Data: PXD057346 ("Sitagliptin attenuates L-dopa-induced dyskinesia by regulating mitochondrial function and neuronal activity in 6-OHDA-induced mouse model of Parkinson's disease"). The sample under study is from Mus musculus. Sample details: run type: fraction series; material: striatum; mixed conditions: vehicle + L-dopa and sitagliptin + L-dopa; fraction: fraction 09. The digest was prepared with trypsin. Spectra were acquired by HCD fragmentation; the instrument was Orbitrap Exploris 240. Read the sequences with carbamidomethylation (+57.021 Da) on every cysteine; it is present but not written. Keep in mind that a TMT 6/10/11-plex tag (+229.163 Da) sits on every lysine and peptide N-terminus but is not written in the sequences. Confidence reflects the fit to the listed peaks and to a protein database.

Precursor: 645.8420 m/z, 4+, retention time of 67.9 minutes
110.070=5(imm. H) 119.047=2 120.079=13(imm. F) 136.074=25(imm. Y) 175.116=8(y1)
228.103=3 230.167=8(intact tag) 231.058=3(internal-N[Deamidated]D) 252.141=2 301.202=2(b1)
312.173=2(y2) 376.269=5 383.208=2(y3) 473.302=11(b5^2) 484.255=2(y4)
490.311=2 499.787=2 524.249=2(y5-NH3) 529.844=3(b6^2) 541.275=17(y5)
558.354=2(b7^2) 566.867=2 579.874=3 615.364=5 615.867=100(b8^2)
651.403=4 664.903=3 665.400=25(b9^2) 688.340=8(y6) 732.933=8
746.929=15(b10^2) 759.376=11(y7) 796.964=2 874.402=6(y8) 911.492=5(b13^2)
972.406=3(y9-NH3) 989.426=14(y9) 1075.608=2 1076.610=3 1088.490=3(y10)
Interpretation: ASLSKLGDVYVN[Deamidated]DAFGTAHR
Estimated confidence: very strong
Mods: deamidation on N12
Elemental formula: C109[13C]8H184N28[15N]2O35
Monoisotopic mass: 2579.3749 Da
Precursor error: -14.0 ppm
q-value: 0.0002
Precursor neutral mass: 2579.339 Da